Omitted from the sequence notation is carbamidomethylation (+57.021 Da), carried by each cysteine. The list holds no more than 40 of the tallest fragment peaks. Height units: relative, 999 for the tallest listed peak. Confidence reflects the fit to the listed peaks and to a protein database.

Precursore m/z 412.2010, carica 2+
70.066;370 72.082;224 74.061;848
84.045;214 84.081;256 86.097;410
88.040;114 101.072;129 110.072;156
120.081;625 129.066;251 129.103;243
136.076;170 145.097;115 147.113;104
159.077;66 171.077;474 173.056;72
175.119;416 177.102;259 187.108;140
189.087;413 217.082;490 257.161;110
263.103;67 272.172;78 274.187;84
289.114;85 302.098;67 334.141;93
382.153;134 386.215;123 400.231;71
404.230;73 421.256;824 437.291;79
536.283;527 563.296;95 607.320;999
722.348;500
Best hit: TDADFVR
Estimated confidence: high
Chemical formula: C35H54N10O13 | Explained intensity: 61% | Cleavages seen: 6 of 6 | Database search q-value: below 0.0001 | Protein match: Transcription termination/antitermination protein NusA (nusA, A0A0B7GWF1) | Observed mass: 822.387 Da | Stretches of unproven order: none
Peak labels: 607.320 is y5 | 74.061 is a1 | 421.256 is y3 | 120.081 is imm F | 536.283 is y4 | 722.348 is y6 | 217.082 is b2 | 175.119 is y1 | 189.087 is a2 | 72.082 is imm V | 88.040 is imm D | 257.161 is y2-NH3 | 334.141 is int. ADF | 274.187 is y2 | 404.230 is y3-NH3 | 263.103 is int. DF | 302.098 is int. DAD

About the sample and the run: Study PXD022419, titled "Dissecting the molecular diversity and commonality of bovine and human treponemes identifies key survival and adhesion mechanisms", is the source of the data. Experimental condition: organism: Treponema phagedenis; material: cell pellet. Protein cleavage by trypsin. Tandem mass spectra were obtained on Q Exactive.